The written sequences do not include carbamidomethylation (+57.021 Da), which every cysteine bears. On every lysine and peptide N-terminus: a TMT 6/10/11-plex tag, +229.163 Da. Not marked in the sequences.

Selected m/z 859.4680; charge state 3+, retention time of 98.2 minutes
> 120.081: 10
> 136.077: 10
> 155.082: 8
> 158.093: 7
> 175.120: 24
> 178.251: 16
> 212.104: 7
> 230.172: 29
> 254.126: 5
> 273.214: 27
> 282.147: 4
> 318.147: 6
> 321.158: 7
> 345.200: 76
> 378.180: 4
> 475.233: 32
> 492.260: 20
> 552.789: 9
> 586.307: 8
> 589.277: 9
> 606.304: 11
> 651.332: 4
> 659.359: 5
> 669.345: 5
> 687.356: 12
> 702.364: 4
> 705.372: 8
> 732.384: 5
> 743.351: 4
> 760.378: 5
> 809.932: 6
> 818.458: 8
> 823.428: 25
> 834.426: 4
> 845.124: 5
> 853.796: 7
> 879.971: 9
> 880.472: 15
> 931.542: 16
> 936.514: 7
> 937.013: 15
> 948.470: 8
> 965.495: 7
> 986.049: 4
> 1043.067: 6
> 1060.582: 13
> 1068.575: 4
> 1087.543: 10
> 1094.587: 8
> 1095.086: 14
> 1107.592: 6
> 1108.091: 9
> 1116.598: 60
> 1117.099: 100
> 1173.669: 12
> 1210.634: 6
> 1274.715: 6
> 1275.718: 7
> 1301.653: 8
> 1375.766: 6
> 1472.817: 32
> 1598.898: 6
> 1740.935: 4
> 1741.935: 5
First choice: DPGSTFNRPTTIELLVNPGYR
Confidence: 99%
Also possible: none close
Modified residues: only the fixed ones; Molecular formula: C112[13C]4H183N30[15N]O35; Share of listed intensity explained: 84%; Backbone bonds with an ion: 16 of 20; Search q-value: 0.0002; Protein: CRISPR-associated protein Cas5 (Dhaf_3937, B8FSG3); Protein positions: 75-95; Organism: Desulfitobacterium hafniense; Neutral mass: 2575.382 Da; Order taken from the database: P2-S4, P18-Y20
Labelled peaks: 120.08 (imm F), 136.08 (imm Y), 155.08 (PG internal), 158.09 (y1-NH3), 175.12 (y1), 212.10 (NP internal), 230.17 (cleaved tag), 318.15 (PGY internal), 321.16 (y2-NH3), 345.20 (b1), 378.18 (y3-NH3), 475.23 (y4-NH3), 492.26 (y4), 552.79 (b8^2+), 586.31 (b4), 589.28 (y5-NH3), 606.30 (y5), 659.36 (a5), 669.35 (b5-H2O), 687.36 (b5), 702.36 (b11^2+), 705.37 (y6), 818.46 (y7), 823.43 (b13^2+), 834.43 (b6), 853.80 (parent-NH3^3+), 879.97 (b14^2+), 880.47 (b14^2+ iso1), 931.54 (y8), 936.51 (b15^2+), 937.01 (y16-NH3^2+), 948.47 (b7), 986.05 (b16^2+), 1043.07 (b17^2+), 1060.58 (y9), 1087.54 (b8-NH3), 1107.59 (y20-H2O^2+), 1108.09 (y20-NH3^2+), 1116.60 (y20^2+), 1117.10 (y20^2+ iso1), 1173.67 (y10), 1274.72 (y11), 1275.72 (y11 iso1), 1375.77 (y12), 1472.82 (y13), 1740.94 (b14-H2O), 1741.94 (b14-H2O iso1)

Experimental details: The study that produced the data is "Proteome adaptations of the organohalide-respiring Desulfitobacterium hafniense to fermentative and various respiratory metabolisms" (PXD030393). Sample: Desulfitobacterium hafniense DCB-2. Sample details: strain: DCB-2; material: cells; extract: OFF-Gel peptide fraction; fraction: 07. Digestion: trypsin. Which instrument and fragmentation? Orbitrap Fusion Lumos and HCD.